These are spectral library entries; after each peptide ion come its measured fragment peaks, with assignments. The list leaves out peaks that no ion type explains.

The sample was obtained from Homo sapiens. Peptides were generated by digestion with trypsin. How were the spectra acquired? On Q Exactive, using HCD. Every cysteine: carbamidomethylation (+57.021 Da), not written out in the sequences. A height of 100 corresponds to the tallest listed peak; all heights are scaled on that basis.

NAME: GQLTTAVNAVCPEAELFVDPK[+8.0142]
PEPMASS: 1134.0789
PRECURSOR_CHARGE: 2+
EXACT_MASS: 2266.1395
MZ Int. Annotation
101.071 14 immonium Q
120.081 23 immonium F
137.116 16 y1-H2O
169.060 13 b2-NH3
186.087 60 b2
215.139 16 int LT
234.169 10 y2-H2O
252.179 100 y2
285.156 17 int AVN
299.171 19 b3
367.208 12 y3
483.257 12 b5-H2O
540.262 14 int PEAEL
554.291 18 b6-H2O
572.297 13 b6
613.345 20 y5
653.363 13 b7-H2O
687.330 11 int PEAELF
726.429 16 y6
856.448 11 b9
1152.597 33 y10
1312.637 37 y11
1411.690 16 y12
1596.808 16 y14
Confidence in the match: near certain

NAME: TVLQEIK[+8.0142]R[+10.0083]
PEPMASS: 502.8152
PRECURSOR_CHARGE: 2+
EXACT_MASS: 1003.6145
MZ Int. Annotation
101.071 12 immonium Q
102.055 6 immonium E
173.128 100 a2
185.126 22 y1
201.122 36 b2
242.148 8 int LQ
321.235 4 y2
337.207 5 y5-H2O^2
337.699 5 y5-NH3^2
371.191 6 int LQE
402.754 12 y6^2
434.318 10 y3
563.360 24 y4
673.409 4 y5-H2O
674.392 7 y5-NH3
691.418 33 y5
804.501 66 y6
Confidence in the match: near certain

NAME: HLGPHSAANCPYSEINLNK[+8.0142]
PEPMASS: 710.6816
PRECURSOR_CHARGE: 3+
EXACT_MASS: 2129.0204
MZ Int. Annotation
110.071 100 immonium H
133.043 32 immonium C(cam)
136.076 20 immonium Y
137.116 66 y1-H2O
155.127 21 y1
223.154 38 a2
251.150 29 b2
269.169 22 y2
306.155 22 b6-H2O^2
315.161 27 b6^2
341.674 18 b7-H2O^2
386.196 18 b8^2
443.219 26 b9^2
496.297 22 y4
825.447 28 y7
885.425 26 b9
1085.556 23 y9
Confidence in the match: near certain

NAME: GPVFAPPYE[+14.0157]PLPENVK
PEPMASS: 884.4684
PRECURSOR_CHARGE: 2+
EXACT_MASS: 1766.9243
MZ Int. Annotation
120.081 26 immonium F
127.086 23 a2
129.102 16 y1-H2O
130.086 10 y1-NH3
136.076 19 immonium Y
141.102 10 int AP-CO
147.112 16 y1
155.081 52 b2
169.097 13 int AP
169.133 49 int PV-CO
197.128 16 int PV
226.154 28 a3
236.139 14 b3-H2O
254.149 38 b3
261.123 10 int PY
341.145 13 int PEN
358.175 10 int PPY
444.260 39 a5
472.255 20 b5
501.232 23 int PPYE[+14.0157]
586.318 62 y5
648.843 58 y11^2
711.368 31 int PPYE[+14.0157]PL
796.456 54 y7
939.510 10 y8
1199.628 24 y10
1296.678 100 y11
Confidence in the match: very likely